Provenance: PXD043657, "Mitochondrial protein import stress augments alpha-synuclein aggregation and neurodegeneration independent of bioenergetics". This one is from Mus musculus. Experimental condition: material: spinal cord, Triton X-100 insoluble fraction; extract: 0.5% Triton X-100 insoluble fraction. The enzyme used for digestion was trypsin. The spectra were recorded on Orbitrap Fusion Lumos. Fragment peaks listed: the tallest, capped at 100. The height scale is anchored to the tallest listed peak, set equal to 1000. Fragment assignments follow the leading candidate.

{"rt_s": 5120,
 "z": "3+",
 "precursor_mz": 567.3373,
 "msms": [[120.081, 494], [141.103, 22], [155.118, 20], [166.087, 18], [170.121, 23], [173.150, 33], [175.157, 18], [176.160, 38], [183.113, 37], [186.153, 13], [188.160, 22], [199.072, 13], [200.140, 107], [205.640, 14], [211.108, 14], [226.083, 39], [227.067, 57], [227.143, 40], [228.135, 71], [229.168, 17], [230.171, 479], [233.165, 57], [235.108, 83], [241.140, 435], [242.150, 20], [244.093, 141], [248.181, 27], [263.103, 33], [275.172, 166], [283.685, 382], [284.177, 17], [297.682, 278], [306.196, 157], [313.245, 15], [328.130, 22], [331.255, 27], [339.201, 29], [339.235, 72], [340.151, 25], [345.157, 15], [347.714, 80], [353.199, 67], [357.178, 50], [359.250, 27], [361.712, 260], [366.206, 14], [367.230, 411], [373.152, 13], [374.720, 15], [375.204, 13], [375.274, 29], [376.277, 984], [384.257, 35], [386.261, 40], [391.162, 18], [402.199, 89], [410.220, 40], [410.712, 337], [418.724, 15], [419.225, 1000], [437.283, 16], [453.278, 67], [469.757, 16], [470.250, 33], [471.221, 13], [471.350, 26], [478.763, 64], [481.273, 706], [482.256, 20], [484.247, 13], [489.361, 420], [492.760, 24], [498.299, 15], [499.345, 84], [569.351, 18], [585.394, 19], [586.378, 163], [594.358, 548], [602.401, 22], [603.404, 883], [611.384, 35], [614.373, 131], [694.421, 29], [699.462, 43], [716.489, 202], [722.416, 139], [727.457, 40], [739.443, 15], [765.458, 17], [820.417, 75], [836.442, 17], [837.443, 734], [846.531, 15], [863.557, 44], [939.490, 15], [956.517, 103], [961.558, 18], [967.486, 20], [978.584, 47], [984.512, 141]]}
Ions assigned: {"y1": 376.277, "y2": 489.361, "y3": 603.404, "y4": 716.489, "y5": 863.557, "y6": 978.584, "b1": 367.230, "b2": 481.273, "b2²⁺": 241.140, "b3": 594.358, "b3²⁺": 297.682, "b4": 722.416, "b4²⁺": 361.712, "b5": 837.443, "b5²⁺": 419.225, "b6": 984.512, "b6²⁺": 492.760, "y1-NH3": 359.250, "y2-H2O": 471.350, "y3-H2O": 585.394, "y3-NH3": 586.378, "y4-NH3": 699.462, "y5-NH3": 846.531, "y6-NH3": 961.558, "b4-NH3²⁺": 353.199, "b5-NH3": 820.417, "b5-H2O²⁺": 410.220, "b5-NH3²⁺": 410.712, "b6-NH3": 967.486, "b6-NH3²⁺": 484.247, "a1": 339.235, "a2": 453.278, "a4": 694.421, "a6": 956.517, "int NL-CO": 200.140, "int NL": 228.135, "int DF-CO": 235.108, "int LQ": 242.150, "int QD": 244.093, "int DF": 263.103, "int LQD": 357.178, "int FIN": 375.204, "int QDF": 391.162, "int NLQD": 471.221, "immonium F": 120.081, "whole tag": 230.171}
Peptide call: (tmt)-HNLQDFINIK(tmt) - almost certain
Mods: a TMT 6/10/11-plex tag on the N-terminus and a TMT 6/10/11-plex tag on K10
Elemental formula: C72[13C]8H128N18[15N]2O20
Calculated monoisotopic mass: 1698.9823 Da
Intensity explained: 81%
Cleavages seen: 9 of 9
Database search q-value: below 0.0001
Protein: Microtubule-associated protein 1B (Map1b, P14873)
Organism: Mus musculus
Precursor neutral mass: 1698.990 Da
Residues whose order the peaks leave open: none